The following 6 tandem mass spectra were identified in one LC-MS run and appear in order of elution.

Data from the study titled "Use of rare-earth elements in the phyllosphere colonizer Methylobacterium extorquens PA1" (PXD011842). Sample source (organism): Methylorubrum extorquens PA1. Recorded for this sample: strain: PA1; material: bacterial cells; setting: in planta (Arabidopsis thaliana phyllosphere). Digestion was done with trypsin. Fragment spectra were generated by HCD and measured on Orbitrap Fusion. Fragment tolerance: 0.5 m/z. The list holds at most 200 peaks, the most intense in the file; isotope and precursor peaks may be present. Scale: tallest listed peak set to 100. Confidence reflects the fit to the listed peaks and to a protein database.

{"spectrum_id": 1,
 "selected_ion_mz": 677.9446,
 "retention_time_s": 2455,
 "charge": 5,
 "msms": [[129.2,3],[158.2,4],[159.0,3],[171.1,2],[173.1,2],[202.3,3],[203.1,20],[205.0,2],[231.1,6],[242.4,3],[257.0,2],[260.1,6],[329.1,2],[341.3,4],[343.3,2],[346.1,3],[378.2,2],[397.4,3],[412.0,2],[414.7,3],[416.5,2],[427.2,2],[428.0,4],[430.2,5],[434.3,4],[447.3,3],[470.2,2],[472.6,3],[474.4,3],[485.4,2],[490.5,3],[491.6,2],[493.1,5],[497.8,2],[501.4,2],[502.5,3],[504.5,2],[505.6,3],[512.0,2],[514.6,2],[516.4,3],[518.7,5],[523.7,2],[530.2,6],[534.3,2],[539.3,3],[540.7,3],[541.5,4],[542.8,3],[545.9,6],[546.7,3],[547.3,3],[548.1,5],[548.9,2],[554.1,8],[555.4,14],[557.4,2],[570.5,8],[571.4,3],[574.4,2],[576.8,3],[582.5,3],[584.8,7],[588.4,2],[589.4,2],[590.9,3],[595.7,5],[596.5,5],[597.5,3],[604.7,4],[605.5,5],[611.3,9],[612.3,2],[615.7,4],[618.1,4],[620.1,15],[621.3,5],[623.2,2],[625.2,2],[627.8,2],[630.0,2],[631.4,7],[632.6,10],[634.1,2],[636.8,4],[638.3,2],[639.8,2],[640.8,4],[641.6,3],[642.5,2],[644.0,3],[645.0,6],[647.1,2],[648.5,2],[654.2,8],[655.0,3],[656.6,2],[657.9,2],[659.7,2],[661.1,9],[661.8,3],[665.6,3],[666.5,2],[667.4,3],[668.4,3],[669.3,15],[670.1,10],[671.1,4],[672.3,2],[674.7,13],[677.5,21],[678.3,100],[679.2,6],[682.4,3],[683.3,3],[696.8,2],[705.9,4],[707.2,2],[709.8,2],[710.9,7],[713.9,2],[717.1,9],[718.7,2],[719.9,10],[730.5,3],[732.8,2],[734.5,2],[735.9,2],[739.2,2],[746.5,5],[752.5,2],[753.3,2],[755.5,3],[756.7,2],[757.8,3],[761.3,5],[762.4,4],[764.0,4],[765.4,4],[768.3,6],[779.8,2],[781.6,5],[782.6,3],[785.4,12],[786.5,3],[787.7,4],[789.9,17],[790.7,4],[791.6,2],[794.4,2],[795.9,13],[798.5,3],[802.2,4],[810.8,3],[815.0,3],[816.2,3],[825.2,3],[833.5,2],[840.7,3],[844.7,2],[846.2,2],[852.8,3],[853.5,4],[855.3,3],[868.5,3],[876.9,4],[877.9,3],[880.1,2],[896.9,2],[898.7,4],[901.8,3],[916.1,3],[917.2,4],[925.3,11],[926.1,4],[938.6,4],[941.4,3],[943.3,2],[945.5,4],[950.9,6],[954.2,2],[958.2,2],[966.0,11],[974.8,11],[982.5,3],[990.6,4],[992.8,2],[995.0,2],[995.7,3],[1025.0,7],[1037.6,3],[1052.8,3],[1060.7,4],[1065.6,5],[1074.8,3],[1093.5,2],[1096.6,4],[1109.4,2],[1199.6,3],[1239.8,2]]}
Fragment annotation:
y2 +IK	260.1
y5 +KGE	574.4
y6 +G	631.4
y7 +V	730.5
y9 +DH	982.5
y16++	795.9
y19++ +GSD	925.3
y20++ +V	974.8
y22+++ +TV	717.1
b2 +MV	231.1
b3 +D	346.1
b11++	620.1
b13++ +TV	719.9
b20++	1025.0
a2	203.1
y20-NH3++ or y20-H2O++	966.0
p-H2O^5	674.7
Best candidate: MVDASQIREHATVVGSDGGHVGTVDHVGKGEIK
Estimated confidence: very strong

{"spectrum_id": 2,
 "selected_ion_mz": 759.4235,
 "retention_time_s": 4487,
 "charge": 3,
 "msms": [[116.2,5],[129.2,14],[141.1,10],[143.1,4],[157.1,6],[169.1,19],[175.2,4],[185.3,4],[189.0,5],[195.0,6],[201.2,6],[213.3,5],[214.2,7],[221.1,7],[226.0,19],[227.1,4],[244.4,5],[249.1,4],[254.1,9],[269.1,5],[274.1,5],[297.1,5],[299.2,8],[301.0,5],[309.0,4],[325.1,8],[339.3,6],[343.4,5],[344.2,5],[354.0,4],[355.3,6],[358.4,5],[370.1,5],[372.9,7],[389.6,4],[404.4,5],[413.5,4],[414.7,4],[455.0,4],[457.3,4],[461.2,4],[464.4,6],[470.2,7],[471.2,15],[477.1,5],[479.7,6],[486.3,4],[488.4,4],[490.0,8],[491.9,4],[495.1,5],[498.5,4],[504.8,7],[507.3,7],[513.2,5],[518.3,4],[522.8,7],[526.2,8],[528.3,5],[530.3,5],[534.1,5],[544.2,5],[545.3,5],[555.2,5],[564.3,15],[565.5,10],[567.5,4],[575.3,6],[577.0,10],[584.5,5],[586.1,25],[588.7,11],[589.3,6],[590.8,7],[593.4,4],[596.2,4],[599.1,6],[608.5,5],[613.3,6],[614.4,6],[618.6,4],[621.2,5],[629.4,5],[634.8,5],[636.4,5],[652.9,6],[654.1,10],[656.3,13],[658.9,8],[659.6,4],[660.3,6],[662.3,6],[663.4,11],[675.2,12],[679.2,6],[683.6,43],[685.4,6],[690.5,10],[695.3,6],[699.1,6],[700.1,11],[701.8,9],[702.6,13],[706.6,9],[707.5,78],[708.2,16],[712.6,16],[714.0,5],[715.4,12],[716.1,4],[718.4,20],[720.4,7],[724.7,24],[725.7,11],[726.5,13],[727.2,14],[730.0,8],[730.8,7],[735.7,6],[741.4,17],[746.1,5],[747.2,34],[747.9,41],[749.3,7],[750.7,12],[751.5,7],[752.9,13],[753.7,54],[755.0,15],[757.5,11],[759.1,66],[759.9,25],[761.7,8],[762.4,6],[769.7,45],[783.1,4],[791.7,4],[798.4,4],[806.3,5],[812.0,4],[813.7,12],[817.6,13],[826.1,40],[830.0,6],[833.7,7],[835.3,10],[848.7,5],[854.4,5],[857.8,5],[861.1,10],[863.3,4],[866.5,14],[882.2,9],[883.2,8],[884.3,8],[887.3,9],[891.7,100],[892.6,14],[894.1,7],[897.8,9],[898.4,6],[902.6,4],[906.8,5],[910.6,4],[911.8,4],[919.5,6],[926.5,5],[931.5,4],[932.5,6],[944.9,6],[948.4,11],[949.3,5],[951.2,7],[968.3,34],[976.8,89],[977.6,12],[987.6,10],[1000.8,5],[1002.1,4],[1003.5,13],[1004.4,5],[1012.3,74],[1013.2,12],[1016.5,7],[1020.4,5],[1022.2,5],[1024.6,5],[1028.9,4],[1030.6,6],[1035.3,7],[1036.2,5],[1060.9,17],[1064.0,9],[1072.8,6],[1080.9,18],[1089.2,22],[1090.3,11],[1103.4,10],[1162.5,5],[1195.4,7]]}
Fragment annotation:
y14++	741.4
y15++ +G	769.7
y16++ +I	826.1
y17++ +M	891.7
y18++ +L	948.4
y19++ +G	976.8
y20++ +A	1012.3
y21++ +P	1060.9
y21+++	707.5
y22++ +G	1089.2
b2 +VG	157.1
b3 +P	254.1
b4 +A	325.1
b13++	577.0
a2	129.2
y13++ or y7	683.6
p-H2O+++	753.7
Best candidate: VGPAGLMIGDVAAERRPAGVLLN
Estimated confidence: very strong

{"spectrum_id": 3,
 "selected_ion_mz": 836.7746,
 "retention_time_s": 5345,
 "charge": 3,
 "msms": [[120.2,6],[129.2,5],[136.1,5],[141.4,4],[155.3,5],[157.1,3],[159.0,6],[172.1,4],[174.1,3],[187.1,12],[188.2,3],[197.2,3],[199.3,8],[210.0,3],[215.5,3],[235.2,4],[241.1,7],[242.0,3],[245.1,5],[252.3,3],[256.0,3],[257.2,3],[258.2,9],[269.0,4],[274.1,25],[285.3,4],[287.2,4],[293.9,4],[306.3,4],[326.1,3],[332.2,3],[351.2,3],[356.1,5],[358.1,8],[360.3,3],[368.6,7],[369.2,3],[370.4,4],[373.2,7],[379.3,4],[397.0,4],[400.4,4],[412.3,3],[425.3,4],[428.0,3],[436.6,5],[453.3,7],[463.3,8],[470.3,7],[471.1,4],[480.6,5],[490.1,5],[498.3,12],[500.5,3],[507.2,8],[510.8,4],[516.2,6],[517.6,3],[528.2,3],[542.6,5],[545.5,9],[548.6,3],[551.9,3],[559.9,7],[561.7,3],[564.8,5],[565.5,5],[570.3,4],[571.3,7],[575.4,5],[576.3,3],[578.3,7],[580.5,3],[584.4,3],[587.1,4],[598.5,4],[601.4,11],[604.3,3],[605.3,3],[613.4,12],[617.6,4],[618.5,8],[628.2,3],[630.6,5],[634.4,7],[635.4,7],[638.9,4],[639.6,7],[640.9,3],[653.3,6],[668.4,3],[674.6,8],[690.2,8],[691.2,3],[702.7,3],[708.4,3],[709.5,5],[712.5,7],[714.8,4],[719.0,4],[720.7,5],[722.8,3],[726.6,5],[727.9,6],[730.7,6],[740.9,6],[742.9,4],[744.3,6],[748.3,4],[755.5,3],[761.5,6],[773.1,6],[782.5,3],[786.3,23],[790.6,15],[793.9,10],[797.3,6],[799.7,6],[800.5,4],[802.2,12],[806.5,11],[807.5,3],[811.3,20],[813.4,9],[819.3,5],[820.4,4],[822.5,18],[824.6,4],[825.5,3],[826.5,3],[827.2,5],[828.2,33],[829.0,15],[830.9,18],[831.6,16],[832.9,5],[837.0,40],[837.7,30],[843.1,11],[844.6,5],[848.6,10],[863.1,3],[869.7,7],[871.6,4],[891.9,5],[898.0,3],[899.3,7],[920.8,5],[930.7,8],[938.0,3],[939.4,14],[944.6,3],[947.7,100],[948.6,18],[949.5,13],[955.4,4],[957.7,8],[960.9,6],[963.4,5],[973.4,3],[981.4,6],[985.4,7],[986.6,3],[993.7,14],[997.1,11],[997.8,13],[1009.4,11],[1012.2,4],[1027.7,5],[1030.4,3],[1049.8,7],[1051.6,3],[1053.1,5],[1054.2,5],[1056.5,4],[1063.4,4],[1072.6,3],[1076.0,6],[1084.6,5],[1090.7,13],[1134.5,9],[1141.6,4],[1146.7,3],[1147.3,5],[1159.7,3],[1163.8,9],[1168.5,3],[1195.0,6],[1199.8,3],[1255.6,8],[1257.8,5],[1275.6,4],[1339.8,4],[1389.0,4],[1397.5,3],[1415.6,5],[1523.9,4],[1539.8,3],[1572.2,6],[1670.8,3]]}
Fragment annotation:
y5	507.2
y6 +A	578.3
y7 +G	635.4
y9 +AI	819.3
y11 +HQ	1084.6
y12 +G	1141.6
y16++	786.3
y20++	997.1
y24+++	793.9
b5	516.2
b5-H2O or b10++	498.3
y19++ or y10	947.7
p-H2O+++	830.9
imm. F	120.2
Best candidate: ELSGEVPILGVC[+57.0215]LGHQAIGAAFGGR
Estimated confidence: strong

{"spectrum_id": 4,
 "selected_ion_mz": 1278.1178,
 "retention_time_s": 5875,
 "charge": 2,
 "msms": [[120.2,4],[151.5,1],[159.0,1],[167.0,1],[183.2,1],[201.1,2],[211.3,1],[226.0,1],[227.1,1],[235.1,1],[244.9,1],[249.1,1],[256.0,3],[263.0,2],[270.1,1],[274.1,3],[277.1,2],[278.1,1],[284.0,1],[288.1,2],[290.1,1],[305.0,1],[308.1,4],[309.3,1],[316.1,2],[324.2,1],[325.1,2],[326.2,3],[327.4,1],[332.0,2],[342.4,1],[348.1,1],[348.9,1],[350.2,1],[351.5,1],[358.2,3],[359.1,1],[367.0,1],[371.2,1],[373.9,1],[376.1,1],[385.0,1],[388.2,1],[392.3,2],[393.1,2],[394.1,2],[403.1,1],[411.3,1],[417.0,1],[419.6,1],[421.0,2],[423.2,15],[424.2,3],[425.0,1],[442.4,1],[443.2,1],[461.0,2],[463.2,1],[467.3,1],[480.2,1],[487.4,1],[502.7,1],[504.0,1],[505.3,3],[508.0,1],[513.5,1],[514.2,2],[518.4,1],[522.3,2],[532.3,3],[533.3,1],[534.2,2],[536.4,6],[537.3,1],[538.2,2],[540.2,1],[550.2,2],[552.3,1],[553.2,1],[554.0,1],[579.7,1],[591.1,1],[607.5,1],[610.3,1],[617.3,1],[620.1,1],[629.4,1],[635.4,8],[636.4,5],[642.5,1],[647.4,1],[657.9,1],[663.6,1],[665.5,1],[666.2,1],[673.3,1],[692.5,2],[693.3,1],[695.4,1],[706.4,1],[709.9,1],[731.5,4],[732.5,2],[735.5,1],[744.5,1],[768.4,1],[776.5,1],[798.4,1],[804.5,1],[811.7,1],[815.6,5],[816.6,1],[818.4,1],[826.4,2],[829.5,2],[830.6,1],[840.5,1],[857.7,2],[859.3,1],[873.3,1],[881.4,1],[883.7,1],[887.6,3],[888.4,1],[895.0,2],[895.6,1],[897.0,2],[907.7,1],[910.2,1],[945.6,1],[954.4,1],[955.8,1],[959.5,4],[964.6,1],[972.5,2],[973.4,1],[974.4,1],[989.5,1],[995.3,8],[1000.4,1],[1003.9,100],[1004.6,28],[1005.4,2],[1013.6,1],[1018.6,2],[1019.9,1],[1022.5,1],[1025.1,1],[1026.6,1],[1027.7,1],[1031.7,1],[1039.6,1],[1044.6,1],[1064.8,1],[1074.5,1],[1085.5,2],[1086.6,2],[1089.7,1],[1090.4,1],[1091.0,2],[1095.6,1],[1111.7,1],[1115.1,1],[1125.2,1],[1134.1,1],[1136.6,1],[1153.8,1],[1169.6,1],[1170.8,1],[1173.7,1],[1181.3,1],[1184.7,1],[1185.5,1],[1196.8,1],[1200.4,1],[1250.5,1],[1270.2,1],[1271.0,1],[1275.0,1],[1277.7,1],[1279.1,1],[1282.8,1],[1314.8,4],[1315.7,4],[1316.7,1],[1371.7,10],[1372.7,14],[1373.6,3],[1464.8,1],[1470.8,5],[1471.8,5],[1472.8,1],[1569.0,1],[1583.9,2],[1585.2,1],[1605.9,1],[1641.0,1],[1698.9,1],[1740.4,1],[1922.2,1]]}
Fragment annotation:
y7	731.5
y8 +R	887.6
y9 +M	1018.6
y12 +PQA	1314.8
y13 +G	1371.7
y14 +V	1470.8
y19++	1003.9
b3 +ASD	274.1
b10	1085.5
b5-H2O	532.3
imm. F	120.2
b5-H2O M+1	533.3
y7 M+1	732.5
y8 M+1	888.4
y12 M+1	1315.7
y14 M+1	1471.8
Best candidate: ASDFEPPLDIVGPQAMRPWASAEA
Estimated confidence: very strong

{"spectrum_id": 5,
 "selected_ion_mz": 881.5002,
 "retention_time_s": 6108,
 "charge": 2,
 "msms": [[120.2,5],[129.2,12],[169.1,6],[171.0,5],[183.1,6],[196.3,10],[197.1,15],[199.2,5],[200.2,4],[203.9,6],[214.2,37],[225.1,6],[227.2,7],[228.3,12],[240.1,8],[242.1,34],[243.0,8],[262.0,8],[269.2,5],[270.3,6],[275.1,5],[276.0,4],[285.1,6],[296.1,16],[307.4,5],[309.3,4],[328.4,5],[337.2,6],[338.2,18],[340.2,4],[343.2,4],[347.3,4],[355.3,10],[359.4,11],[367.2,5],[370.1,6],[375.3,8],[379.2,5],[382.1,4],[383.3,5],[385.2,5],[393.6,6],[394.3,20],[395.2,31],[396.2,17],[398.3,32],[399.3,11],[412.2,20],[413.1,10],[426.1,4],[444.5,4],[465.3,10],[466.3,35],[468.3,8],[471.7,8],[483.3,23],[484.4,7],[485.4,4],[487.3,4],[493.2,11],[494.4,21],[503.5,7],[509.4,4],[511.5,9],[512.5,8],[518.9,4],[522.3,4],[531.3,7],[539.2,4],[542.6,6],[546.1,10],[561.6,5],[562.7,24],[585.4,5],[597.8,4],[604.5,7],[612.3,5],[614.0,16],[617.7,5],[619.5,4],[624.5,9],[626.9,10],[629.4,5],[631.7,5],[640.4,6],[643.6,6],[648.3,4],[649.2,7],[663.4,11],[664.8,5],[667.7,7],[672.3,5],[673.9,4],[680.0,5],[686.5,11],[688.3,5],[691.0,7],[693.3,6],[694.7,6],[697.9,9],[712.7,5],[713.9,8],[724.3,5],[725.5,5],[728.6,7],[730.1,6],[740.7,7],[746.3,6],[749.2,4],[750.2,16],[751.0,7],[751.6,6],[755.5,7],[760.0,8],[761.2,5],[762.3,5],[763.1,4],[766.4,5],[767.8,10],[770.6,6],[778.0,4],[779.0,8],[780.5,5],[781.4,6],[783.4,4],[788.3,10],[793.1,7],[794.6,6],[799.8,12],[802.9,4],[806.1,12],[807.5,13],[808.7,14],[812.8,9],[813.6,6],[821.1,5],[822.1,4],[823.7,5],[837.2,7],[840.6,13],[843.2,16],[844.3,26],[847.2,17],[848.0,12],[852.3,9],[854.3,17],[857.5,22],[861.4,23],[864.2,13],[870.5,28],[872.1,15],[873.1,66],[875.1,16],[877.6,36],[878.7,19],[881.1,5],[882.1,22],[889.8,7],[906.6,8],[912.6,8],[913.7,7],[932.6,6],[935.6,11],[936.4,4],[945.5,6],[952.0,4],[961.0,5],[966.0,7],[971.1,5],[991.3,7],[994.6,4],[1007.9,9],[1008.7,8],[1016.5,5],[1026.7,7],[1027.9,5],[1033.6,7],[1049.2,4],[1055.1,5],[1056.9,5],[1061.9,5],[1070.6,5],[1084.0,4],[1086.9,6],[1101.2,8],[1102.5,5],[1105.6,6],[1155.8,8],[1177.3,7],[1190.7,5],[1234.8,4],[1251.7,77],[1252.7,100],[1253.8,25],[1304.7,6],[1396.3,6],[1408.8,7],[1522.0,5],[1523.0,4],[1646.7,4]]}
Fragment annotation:
y2 +SR	262.0
y3 +I	375.3
y6 +FVE	750.2
y7 +G	807.5
y11	1251.7
b2 +QI	242.1
b3 +L	355.3
b4 +G	412.2
b5 +V	511.5
b7 +PF	755.5
b2-NH3	225.1
b3-H2O	337.2
b3-NH3	338.2
b4-H2O	394.3
b4-NH3	395.2
b5-H2O	493.2
b5-NH3	494.4
b10-H2O	994.6
a2	214.2
a5	483.3
Best candidate: QILGVPFTVGFVEISR
Estimated confidence: very strong

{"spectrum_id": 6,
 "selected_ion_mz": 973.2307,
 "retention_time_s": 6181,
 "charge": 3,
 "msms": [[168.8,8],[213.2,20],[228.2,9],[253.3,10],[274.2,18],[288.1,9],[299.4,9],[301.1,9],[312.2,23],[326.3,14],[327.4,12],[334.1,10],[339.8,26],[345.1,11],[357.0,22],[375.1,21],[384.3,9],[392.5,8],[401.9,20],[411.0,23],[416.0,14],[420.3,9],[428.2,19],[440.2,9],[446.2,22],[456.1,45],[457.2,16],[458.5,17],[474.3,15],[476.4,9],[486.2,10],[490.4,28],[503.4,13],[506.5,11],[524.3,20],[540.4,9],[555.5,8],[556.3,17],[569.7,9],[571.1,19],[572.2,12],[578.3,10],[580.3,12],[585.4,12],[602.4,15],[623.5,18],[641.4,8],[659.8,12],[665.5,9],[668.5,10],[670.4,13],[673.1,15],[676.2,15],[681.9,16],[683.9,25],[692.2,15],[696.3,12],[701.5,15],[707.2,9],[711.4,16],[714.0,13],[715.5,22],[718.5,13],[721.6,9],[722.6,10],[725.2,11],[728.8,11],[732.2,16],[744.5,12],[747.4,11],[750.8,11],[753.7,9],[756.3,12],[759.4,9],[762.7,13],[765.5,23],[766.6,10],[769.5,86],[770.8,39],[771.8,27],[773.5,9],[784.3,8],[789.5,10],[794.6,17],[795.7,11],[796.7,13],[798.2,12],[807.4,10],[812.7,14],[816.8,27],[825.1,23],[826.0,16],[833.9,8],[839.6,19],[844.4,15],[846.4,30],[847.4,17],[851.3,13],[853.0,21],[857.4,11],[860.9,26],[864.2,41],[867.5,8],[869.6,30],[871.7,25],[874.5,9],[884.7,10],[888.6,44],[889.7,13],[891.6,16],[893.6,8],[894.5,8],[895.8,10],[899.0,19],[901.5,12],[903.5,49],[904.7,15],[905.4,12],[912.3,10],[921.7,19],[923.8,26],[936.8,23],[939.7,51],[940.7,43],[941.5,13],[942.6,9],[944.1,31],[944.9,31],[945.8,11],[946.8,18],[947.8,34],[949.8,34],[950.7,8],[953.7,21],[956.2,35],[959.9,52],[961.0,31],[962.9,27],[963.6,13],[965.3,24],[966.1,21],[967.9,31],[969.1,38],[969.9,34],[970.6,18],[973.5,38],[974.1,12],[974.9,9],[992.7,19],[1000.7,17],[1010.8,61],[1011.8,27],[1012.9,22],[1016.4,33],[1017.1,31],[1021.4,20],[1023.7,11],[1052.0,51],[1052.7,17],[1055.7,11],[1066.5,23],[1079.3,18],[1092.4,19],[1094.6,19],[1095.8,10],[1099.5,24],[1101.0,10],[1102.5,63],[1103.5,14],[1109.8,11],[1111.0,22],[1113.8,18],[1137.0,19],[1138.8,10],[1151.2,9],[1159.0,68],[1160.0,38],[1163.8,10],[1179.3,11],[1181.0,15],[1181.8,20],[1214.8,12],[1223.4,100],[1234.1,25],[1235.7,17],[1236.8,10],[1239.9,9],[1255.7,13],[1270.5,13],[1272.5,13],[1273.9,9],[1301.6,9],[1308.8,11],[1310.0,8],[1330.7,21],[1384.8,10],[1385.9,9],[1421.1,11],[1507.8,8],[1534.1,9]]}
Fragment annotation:
y4	458.5
y7 +PLT	769.5
y9 +GL	939.7
y10 +A	1010.8
y11 +V	1109.8
y12 +A	1181.0
y14 +GA	1308.8
y16 +PQ	1534.1
y18++ +RD	903.5
y19++ +L	959.9
y20++ +L	1016.4
y21++ +A	1052.0
y22++ +T	1102.5
y23++ +L	1159.0
y25++ +VQ	1272.5
b3 +SGE	274.2
b4 +T	375.1
b5 +V	474.3
b6 +Q	602.4
b7 +L	715.5
b10 +TAL	1000.7
b11 +L	1113.8
b13 +RD	1384.8
b17++	869.6
y17++ or b16-H2O++	825.1
y10 M+1	1011.8
y14 M+1	1310.0
b13 M+1	1385.9
Best candidate: SGETVQLTALLRDPQGAAVAGLPLTLVVK
Estimated confidence: very strong